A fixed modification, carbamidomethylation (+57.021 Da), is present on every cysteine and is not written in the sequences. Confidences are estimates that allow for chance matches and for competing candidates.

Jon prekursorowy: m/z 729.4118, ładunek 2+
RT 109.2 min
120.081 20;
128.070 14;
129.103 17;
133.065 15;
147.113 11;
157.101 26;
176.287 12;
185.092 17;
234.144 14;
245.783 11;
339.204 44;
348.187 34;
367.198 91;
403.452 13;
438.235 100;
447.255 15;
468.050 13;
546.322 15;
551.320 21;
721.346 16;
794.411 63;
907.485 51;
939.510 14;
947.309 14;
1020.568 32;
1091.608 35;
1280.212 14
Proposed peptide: (-17.03)-QAAIALLTM(+15.99)VVNSK 90%
PTMs: cyclisation to pyroglutamate on the N-terminus and oxidation on M9
Molecular formula: C64H112N16O20S
Calculated mass: 1456.7960 Da
Cleavages seen: 9 of 13
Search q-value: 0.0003
Source protein: Nuclear cap-binding protein complex subunit 1 (STO1, P34160)
Residues: 93-106
Taxon: Saccharomyces cerevisiae
Residues whose order the peaks leave open: Q1-I4, T8-M9
Explained peaks:
120.081 20 [?];
128.070 14 [?];
129.103 17 [y1-H2O];
133.065 15 [?];
147.113 11 [y1];
157.101 26 [?];
176.287 12 [?];
185.092 17 [?];
234.144 14 [y2];
245.783 11 [?];
339.204 44 [a4];
348.187 34 [y3];
367.198 91 [b4];
403.452 13 [?];
438.235 100 [b5];
447.255 15 [y4];
468.050 13 [?];
546.322 15 [y5];
551.320 21 [b6];
721.346 16 [?];
794.411 63 [y7];
907.485 51 [y8];
939.510 14 [?];
947.309 14 [?];
1020.568 32 [y9];
1091.608 35 [y10];
1280.212 14 [?]

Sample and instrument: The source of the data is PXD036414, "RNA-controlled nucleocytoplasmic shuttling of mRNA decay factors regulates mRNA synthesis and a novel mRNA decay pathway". Taxon: Saccharomyces cerevisiae. The sample: treatment: anti-FLAG pull-down (bait Xrn1-FLAG); extract: SDS-PAGE in-gel tryptic digest. Protein digestion was performed with trypsin. MS/MS on Q Exactive, fragmentation by HCD.